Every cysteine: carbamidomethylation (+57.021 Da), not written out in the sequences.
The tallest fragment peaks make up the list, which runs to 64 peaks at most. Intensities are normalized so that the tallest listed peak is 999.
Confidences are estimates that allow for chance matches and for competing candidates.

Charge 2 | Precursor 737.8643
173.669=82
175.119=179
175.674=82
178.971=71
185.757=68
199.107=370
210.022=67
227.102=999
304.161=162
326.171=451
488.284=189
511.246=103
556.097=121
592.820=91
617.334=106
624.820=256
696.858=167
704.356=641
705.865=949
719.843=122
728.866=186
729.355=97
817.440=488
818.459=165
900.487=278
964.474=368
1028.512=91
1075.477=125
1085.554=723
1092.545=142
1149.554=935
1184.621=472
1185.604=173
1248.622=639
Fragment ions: 175.119 y1 +R | 304.161 y2 +E | 488.284 y4 +AI | 704.356 y6 +SE | 817.440 y7 +I | 964.474 y8 +M(+15.99) | 1149.554 y10 +GQ | 1248.622 y11 +V | 624.820 y11^2 | 227.102 b2 +PE | 326.171 b3 +V | 511.246 b5 +GQ | 1085.554 y10-CH4SO | 1184.621 y11-CH4SO | 592.820 y11-CH4SO^2 | 199.107 a2 | 705.865 p-CH4SO^2 | 729.355 p-NH3^2
Candidate peptides:
1) PEVGQM(+15.99)ISEAIER | firm
Modifications: oxidation on M6 | Cleavages seen: 8 of 12 | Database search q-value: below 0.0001 | Termini: one end was not made by the enzyme | Order not fixed by the main ion series: P1-E2, G4-Q5, S8-E9, A10-I11

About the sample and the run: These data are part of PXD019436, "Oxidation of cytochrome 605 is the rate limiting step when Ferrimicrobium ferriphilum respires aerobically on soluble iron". Species of origin: Ferrimicrobium acidiphilum DSM 19497. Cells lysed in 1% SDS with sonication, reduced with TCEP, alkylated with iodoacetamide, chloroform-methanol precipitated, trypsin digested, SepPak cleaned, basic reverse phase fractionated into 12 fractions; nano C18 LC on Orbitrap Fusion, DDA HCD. The sample: strain: DSM 19497; material: cells. Protein cleavage by trypsin. Spectra were acquired by HCD fragmentation; the instrument was Orbitrap Fusion.